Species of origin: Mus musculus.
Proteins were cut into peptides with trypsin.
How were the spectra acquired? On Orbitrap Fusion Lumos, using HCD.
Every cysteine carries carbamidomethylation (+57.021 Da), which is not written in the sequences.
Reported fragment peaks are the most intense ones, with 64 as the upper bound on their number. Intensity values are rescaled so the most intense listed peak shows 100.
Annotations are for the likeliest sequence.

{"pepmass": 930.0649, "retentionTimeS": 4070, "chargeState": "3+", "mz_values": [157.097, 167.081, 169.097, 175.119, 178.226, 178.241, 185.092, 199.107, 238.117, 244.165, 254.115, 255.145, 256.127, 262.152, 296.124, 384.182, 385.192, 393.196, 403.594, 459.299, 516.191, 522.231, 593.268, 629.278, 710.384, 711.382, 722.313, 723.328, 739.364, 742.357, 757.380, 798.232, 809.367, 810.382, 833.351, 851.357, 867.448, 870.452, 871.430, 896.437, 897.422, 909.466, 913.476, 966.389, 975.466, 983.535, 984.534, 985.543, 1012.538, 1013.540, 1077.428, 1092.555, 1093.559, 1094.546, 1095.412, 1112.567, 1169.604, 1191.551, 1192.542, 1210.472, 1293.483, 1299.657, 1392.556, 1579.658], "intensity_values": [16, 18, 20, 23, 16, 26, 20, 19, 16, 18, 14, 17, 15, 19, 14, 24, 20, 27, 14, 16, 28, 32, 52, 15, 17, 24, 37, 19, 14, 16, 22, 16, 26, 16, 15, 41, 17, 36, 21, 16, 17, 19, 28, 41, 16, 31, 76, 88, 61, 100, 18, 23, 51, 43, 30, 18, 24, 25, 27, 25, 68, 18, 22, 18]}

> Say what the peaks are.
175.119 → y(1)
262.152 → y(2)
393.196 → y(3)
522.231 → y(4)
593.268 → y(5)
722.313 → y(6)
851.357 → y(7)
966.389 → y(8)
1095.412 → y(9)
1210.472 → y(10)
757.380 → b(7)
870.452 → b(8)
983.535 → b(9)
1112.567 → b(10)
1169.604 → b(11)
833.351 → y(7)-H2O
1077.428 → y(9)-H2O
1293.483 → y(11)-H3PO4
1392.556 → y(12)-H3PO4
739.364 → b(7)-H2O
897.422 → prec-H3PO4(3+)
516.191 → int(PSESD)
629.278 → int(PSESDL)

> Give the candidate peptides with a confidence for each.
KLPSESDLLEGEVT(ph)DEDEEAEMSR - 99%

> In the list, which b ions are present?
b7, b8, b9, b10 and b11.

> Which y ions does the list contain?
y1, y2, y3, y4, y5, y6, y7, y8, y9 and y10.